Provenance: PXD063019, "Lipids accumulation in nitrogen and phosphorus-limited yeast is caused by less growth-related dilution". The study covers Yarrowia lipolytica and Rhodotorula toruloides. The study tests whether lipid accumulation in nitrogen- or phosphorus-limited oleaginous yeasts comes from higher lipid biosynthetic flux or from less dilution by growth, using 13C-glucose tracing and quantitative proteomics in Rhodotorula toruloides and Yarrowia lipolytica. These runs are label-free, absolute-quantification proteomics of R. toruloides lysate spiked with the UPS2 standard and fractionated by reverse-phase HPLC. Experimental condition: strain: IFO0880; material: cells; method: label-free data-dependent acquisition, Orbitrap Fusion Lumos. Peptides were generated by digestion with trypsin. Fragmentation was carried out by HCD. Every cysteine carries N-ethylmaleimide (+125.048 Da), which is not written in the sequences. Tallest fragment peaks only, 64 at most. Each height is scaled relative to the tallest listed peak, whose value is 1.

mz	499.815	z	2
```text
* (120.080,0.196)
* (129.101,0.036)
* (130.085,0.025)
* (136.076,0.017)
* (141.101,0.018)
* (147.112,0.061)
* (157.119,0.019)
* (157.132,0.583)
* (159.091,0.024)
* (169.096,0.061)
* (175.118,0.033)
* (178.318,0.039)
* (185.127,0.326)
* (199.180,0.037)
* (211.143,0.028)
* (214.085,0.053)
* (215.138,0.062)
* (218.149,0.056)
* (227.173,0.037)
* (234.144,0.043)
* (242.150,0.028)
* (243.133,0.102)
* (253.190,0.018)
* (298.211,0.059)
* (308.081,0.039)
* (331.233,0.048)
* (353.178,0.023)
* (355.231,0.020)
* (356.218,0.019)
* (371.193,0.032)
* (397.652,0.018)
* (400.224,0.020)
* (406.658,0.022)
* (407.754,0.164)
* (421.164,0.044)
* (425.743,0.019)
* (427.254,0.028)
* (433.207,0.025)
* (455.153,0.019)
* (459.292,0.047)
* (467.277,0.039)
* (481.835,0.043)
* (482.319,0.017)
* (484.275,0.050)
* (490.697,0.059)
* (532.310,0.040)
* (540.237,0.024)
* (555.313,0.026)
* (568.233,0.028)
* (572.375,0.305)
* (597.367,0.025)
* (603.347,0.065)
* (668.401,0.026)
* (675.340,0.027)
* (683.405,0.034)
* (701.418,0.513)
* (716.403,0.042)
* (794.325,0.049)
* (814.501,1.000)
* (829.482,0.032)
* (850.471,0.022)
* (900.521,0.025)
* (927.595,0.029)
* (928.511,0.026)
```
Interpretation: ALLELQIAK
P(correct): 99%
Modified residues: none
Formula: C46H83N11O13
Share of listed intensity explained: 73%
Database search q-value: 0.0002
Neutral mass: 997.615 Da
Residues whose order the peaks leave open: A1-L2
Fragment annotation:
- y1-H2O, 129.101
- y1-NH3, 130.085
- y1, 147.112
- a2, 157.132
- b2, 185.127
- int. LL-CO, 199.180
- int. LE-CO, 215.138
- y2, 218.149
- int. LL, 227.173
- int. LQ, 242.150
- int. LE, 243.133
- b3, 298.211
- y3, 331.233
- int. ELQ-H2O, 353.178
- int. LQI, 355.231
- int. LLE, 356.218
- int. ELQ, 371.193
- y7(2+), 407.754
- b4, 427.254
- y4, 459.292
- int. LELQ, 484.275
- y5, 572.375
- b6, 668.401
- y6-H2O, 683.405
- y6, 701.418
- y7, 814.501